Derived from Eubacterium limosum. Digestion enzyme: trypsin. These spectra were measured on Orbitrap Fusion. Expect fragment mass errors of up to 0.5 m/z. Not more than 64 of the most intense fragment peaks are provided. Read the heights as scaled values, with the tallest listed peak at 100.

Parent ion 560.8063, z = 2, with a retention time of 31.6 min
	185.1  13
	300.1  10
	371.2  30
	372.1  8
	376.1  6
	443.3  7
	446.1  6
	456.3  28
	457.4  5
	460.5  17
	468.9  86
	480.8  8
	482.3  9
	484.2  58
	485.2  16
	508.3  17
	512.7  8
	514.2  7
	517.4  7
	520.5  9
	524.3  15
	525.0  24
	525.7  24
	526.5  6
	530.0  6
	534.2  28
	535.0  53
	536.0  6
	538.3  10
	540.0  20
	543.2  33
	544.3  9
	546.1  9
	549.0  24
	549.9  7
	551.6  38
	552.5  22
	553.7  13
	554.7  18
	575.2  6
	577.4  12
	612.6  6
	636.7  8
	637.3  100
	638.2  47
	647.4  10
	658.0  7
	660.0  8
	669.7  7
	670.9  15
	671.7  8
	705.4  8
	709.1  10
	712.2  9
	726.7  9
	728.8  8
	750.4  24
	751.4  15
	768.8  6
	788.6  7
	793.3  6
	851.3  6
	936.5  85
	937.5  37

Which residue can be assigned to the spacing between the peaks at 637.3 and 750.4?
gap=113.1; residue=leucine or isoleucine (L/I); residue mass=113.1

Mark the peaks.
{"637.3": "y5", "750.4": "y6 +L", "936.5": "y7 +W", "468.9": "y7²⁺", "185.1": "b2 +LA", "371.2": "b3 +W", "484.2": "b4 +L", "456.3": "a4", "551.6": "prec-H2O²⁺", "372.1": "b3+i", "485.2": "b4+i", "638.2": "y5+i", "937.5": "y7+i"}

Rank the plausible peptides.
1) LAWLPEYTK [high]

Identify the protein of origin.
Replicative DNA helicase (B2M23_03050, A0AAC9QRT5), residues 424 to 432; it is shared, with other genes numbering 2.

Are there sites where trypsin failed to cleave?
No site was missed.

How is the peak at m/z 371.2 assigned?
m/z 371.2 corresponds to b3, i.e. the first 3 residues (LAW), charge 1+.